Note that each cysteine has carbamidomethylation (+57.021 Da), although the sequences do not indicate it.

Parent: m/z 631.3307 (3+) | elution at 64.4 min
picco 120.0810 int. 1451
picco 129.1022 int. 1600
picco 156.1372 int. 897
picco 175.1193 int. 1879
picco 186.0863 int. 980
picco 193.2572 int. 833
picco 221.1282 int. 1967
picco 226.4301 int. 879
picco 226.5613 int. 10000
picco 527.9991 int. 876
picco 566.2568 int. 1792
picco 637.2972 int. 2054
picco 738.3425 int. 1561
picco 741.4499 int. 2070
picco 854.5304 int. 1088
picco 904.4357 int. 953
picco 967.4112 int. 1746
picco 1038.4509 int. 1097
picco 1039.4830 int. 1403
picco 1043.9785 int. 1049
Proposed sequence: KIGELTVIANDTAFEDR
Reliability: 0.90
Modified residues: none
Chemical formula: C82H134N22O29
Calculated mass: 1890.9687 Da
Precursor error: +0.8 ppm
Matched intensity: 43%
Bond coverage: 7 of 16
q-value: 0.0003
Source protein: Acetate CoA/acetoacetate CoA-transferase alpha subunit (SAMN02745226_01373, A0A1M7SZ67)
Residues: 41-57
Species: Fervidobacterium gondwanense
Ion assignments:
imm F 120.08
y1 175.12
internal-AN 186.09
y4 566.26
y5 637.30
y6 738.34
b7 741.45
b8 854.53
y8 967.41
y9 1038.45

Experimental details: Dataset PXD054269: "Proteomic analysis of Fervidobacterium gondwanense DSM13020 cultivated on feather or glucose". The sample is from Fervidobacterium gondwanense DSM 13020. The sample: strain: DSM 13020; genome: CP126501. Peptides were produced with trypsin as the protease. Measured on Orbitrap Exploris 480.